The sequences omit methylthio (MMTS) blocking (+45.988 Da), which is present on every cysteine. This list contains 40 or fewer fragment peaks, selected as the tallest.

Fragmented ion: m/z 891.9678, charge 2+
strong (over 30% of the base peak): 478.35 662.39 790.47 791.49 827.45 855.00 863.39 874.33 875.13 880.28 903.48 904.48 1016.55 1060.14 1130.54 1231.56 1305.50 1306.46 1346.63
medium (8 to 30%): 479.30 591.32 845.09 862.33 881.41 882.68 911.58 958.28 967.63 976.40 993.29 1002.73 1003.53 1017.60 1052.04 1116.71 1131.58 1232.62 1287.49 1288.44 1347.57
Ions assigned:
y4 478.35
y4 isotope 479.30
y5 591.32
y6 662.39
y7 790.47
y7 isotope 791.49
b8-H2O 862.33
b8 880.28
b8 isotope 881.41
p-H2O++ 882.68
y8 903.48
y8 isotope 904.48
b9-NH3 976.40
b9 993.29
y9 1016.55
y9 isotope 1017.60
y10 1130.54
y10 isotope 1131.58
y11 1231.56
y11 isotope 1232.62
b12-H2O 1287.49
b12-NH3 1288.44
b12 1305.50
b12 isotope 1306.46
y12 1346.63
y12 isotope 1347.57
Peptide: DSSFDTNLLQAIFLAK, 0.99
Formula: C81H127N19O26; Calculated monoisotopic mass: 1781.9200 Da; Precursor mass error: +0.6 ppm; Intensity explained: 69%; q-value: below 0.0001; Order taken from the database: D1-F4, F13-K16

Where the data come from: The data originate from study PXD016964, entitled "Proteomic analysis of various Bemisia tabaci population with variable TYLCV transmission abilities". The sample analysed here came from Bemisia tabaci. Sample conditions: material: whole adult insects; medium: cotton seedlings. Proteins were digested with trypsin. MS used: LTQ Orbitrap Velos. Fragment masses are of low resolution, good to about 0.5 m/z.